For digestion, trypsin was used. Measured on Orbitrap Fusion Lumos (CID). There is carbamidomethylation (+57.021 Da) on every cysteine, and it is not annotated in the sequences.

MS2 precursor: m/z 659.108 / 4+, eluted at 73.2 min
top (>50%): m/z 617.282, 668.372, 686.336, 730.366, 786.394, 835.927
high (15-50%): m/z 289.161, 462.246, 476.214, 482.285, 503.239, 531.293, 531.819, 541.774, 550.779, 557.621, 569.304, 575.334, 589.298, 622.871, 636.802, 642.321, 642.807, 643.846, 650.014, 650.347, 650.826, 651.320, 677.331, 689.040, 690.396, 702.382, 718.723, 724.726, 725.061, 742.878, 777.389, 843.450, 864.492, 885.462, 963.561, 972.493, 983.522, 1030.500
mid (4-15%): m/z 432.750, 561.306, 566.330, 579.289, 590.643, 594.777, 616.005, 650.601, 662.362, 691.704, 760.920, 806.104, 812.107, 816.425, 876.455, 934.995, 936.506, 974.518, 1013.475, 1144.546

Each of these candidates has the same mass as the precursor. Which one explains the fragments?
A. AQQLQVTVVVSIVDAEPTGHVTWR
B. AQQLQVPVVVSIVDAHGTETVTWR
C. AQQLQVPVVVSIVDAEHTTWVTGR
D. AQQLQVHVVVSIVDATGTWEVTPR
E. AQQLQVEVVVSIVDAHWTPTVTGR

B, that is, AQQLQVPVVVSIVDAHGTETVTWR.

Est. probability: 0.99
Ions assigned: 462.25 = y(3); 557.62 = y(15)^3+; 569.30 = b(5); 579.29 = y(10)^2+; 590.64 = y(16)^3+; 636.80 = y(11)^2+; 662.36 = y(5); 668.37 = b(6); 677.33 = y(12)-H2O^2+; 686.34 = y(12)^2+; 689.04 = y(19)^3+; 742.88 = y(13)^2+; 777.39 = y(14)-H2O^2+; 786.39 = y(14)^2+; 812.11 = y(22)^3+; 835.93 = y(15)^2+; 864.49 = b(8); 876.46 = y(16)-H2O^2+; 885.46 = y(16)^2+; 935.00 = y(17)^2+; 963.56 = b(9); 974.52 = y(18)-H2O^2+; 983.52 = y(18)^2+